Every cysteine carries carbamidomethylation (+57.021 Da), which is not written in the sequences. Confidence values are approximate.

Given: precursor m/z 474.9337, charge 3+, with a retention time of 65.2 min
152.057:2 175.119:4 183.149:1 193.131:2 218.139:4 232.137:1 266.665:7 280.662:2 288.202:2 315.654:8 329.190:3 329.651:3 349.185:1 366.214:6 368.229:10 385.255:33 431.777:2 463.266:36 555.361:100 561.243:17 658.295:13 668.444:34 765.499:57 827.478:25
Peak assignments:
175.119 y1
193.131 y3++
232.137 b5-H3PO4++
280.662 b6-H3PO4++
288.202 y2
329.190 b7-H3PO4++
329.651 b6++
366.214 b4-H3PO4
368.229 y3-NH3
385.255 y3
431.777 y8++
463.266 b5-H3PO4
555.361 y5
561.243 b5
658.295 b6
668.444 y6
765.499 y7
827.478 b9-H3PO4
Candidates, best first:
* KAPS[+79.9663]PPPLGLPLR (very high)
Mods: phosphorylation on S4
Elemental formula: C63H108N17O18P
Calculated mass: 1421.7796 Da
Share of listed intensity explained: 94%
Cleavages seen: 7 of 12
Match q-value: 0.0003
From protein: Protein Shroom2 (Shroom2, A2ALU4)
Protein positions: 315-327
Stretches of unproven order: K1-P5, G9-L10

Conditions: The analysed material came from Mus musculus. The sample: extract: TiO2 phosphopeptide enrichment. The proteins had been digested by trypsin. Instrument of acquisition: Q Exactive Plus.